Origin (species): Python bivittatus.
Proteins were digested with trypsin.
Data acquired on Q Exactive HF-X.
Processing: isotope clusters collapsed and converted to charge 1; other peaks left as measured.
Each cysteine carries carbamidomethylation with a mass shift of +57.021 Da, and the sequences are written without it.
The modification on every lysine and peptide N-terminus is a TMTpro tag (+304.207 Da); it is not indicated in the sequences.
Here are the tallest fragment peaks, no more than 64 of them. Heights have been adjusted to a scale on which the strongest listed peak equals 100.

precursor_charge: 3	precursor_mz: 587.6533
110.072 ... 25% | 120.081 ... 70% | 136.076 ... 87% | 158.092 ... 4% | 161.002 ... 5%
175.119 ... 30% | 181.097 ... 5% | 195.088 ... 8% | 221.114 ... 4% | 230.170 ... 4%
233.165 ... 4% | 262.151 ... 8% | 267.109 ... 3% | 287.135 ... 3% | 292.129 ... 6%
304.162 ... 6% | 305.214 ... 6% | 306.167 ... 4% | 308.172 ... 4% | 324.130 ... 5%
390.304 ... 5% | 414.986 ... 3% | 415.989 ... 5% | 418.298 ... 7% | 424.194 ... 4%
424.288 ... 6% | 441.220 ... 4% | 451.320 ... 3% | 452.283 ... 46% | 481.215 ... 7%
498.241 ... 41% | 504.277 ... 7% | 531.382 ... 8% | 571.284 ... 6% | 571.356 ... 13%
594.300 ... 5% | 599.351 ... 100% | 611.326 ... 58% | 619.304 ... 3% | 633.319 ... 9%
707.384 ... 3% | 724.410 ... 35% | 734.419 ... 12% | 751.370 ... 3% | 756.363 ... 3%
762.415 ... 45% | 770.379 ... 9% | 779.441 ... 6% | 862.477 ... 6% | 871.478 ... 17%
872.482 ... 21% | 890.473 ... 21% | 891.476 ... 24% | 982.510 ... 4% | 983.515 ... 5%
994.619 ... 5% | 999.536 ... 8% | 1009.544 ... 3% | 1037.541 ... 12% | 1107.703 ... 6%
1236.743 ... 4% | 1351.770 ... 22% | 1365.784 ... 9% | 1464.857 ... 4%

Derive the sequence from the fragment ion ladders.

In neutral form, the 3+ precursor at m/z 587.6533 has a mass of 1759.938 Da.

y series, C-terminal end first, starting from the mass of water plus a proton (19.018):
y1 175.119: +156.101 = R
y2 304.162: +129.043 = E
y3 441.220: +137.058 = H
y4 498.241: +57.021 = G
y5 611.326: +113.085 = L/I
y6 724.410: +113.084 = L/I
y7 871.478: +147.068 = F
y8 999.536: +128.058 = Q
Between the last y ion and the whole peptide (MH+): 761.41 = unidentified residues

b series, read from the N-terminus, starting from a proton (1.007):
b1 452.283: +451.276 = F with the terminal +304.21
b2 599.351: +147.068 = F
b3 762.415: +163.064 = Y
b4 890.473: +128.058 = Q
b5 1037.541: +147.068 = F

The peptide in the match is FFYQFLLGHER, at 1759.937 Da by calculation. The masses do not tell L from I, so that choice is not read from the ladders.

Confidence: 0.99
Peak identities:
- 110.072: imm. H
- 120.081: imm. F
- 136.076: imm. Y
- 158.092: y1-NH3
- 175.119: y1
- 195.088: internal GH
- 221.114: y3^2
- 267.109: internal HE
- 287.135: y2-NH3
- 292.129: internal YQ
- 304.162: y2
- 305.214: whole tag
- 306.167: y5^2
- 308.172: internal LGH
- 324.130: internal GHE
- 424.194: y3-NH3
- 424.288: a1
- 441.220: y3
- 452.283: b1
- 481.215: y4-NH3
- 498.241: y4
- 571.356: a2
- 594.300: y5-NH3
- 599.351: b2
- 611.326: y5
- 707.384: y6-NH3
- 724.410: y6
- 734.419: a3
- 762.415: b3
- 862.477: a4
- 871.478: y7
- 890.473: b4
- 982.510: y8-NH3
- 999.536: y8
- 1009.544: a5
- 1037.541: b5